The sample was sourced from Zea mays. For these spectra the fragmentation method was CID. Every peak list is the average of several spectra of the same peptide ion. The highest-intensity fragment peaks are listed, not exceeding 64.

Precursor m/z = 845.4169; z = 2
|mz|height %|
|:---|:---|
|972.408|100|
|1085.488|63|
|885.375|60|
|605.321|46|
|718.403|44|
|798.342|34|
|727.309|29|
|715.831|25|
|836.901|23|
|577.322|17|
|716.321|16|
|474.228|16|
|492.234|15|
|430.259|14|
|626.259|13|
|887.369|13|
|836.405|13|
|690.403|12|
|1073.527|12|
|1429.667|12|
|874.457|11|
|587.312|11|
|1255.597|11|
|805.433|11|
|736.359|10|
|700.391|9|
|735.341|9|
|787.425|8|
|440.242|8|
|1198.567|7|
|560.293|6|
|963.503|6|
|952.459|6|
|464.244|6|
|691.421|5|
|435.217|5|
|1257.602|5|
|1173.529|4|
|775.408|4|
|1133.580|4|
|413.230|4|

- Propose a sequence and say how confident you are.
  FISSGLLSSATSC[Carbamidomethyl]FGR, 99%

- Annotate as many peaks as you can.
  626.26  y5
727.31  y6
798.34  y7
885.38  y8
972.41  y9
1085.49  y10
1198.57  y11
1255.60  y12
1429.67  y14
435.22  b4
492.23  b5
605.32  b6
718.40  b7
805.43  b8
963.50  b10
474.23  b5-H2O
587.31  b6-H2O
700.39  b7-H2O
787.43  b8-H2O
874.46  b9-H2O
1133.58  b12-H2O
464.24  a5
577.32  a6
690.40  a7
836.41  precursor-H2O++
836.90  precursor-NH3++